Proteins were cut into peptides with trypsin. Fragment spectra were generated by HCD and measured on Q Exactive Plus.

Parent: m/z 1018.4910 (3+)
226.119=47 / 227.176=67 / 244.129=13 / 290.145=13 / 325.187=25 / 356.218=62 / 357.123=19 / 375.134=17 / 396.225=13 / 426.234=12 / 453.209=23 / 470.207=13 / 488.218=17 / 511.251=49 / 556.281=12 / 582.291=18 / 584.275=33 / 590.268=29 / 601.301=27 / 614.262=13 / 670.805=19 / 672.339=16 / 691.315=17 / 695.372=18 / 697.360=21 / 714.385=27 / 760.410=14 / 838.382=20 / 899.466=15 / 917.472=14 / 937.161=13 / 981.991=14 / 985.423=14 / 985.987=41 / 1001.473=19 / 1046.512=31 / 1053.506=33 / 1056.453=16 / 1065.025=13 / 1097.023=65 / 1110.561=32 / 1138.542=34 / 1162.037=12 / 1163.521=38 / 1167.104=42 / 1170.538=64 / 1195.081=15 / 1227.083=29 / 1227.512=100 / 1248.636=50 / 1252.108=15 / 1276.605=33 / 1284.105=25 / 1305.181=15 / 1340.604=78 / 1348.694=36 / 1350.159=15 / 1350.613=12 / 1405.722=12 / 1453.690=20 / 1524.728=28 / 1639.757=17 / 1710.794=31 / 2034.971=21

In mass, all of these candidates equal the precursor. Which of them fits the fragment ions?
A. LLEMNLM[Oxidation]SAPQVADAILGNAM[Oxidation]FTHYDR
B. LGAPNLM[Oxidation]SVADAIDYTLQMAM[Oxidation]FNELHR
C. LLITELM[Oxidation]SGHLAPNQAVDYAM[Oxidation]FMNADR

Candidate A, LLEMNLM[Oxidation]SAPQVADAILGNAM[Oxidation]FTHYDR. Matched b and y ions stand at 25 for A, 1 for B and 2 for C.

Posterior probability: 99%
Peak labels: 226.119 [PQ internal], 227.176 [b2], 290.145 [y2], 325.187 [PQV internal], 356.218 [b3], 357.123 [EMN-H2O internal], 375.134 [EMN internal], 396.225 [APQV internal], 453.209 [y3], 488.218 [LEMN internal], 511.251 [PQVAD internal], 582.291 [PQVADA internal], 584.275 [b5-NH3], 590.268 [y4], 601.301 [b5], 614.262 [y10(2+)], 670.805 [y11(2+)], 691.315 [y5], 697.360 [b6-NH3], 714.385 [b6], 838.382 [y6], 985.423 [y7], 1001.473 [b9-H2O], 1053.506 [y19(2+)], 1056.453 [y8], 1065.025 [y20-CH4SO(2+)], 1097.023 [y20(2+)], 1138.542 [y21-CH4SO(2+)], 1162.037 [y21-NH3(2+)], 1163.521 [y10-CH4SO], 1170.538 [y21(2+)], 1195.081 [y22-CH4SO(2+)], 1227.083 [y22(2+)], 1227.512 [y10], 1252.108 [y23-CH4SO(2+)], 1276.605 [y11-CH4SO], 1284.105 [y23(2+)], 1340.604 [y11], 1453.690 [y12], 1524.728 [y13], 1639.757 [y14], 1710.794 [y15], 2034.971 [y18]